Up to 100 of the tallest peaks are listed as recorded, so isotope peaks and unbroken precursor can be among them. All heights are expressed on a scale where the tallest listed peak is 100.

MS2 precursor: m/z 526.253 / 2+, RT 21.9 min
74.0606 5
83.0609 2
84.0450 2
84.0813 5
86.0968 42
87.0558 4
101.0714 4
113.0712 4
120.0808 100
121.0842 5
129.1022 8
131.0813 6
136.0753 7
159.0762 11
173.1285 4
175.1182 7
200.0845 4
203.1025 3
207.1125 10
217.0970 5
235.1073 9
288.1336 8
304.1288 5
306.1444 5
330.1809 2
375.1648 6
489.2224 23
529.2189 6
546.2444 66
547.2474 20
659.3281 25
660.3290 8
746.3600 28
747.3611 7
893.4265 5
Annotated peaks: 175.1182 -> y_1+, 489.2224 -> y_4+, 546.2444 -> y_5+, 659.3281 -> y_6+, 746.3600 -> y_7+, 893.4265 -> y_8+, 159.0762 -> b_2+, 306.1444 -> b_3+, 529.2189 -> y_5-NH3+, 288.1336 -> b_3-H2O+, 375.1648 -> b_4-H2O+, 131.0813 -> a_2+, 207.1125 -> int. SF-CO, 217.0970 -> int. SF-H2O, 235.1073 -> int. SF, 86.0968 -> L/I immonium, 120.0808 -> F immonium, 121.0842 -> F immonium isotope, 547.2474 -> y_5+ isotope, 660.3290 -> y_6+ isotope, 747.3611 -> y_7+ isotope
Sequence: ASFSLGPC[+57.0215]GR (confidence 99%)
Calculated mass: 1050.4917 Da
Share of listed intensity explained: 87%
Taxon: Homo sapiens
Order not shown by the fragments: A1-S2, P7-G9

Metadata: The biological material was derived from Homo sapiens. Sample conditions: material: neutrophil extracellular trap proteins (nuclease-released); treatment: PMA (phorbol 12-myristate 13-acetate); dose: 50 nM; time: 4 h stimulation; medium: RPMI 1640 with 2% human AB serum. The protein sample was treated with trypsin for digestion. The instrument in this experiment was Q Exactive.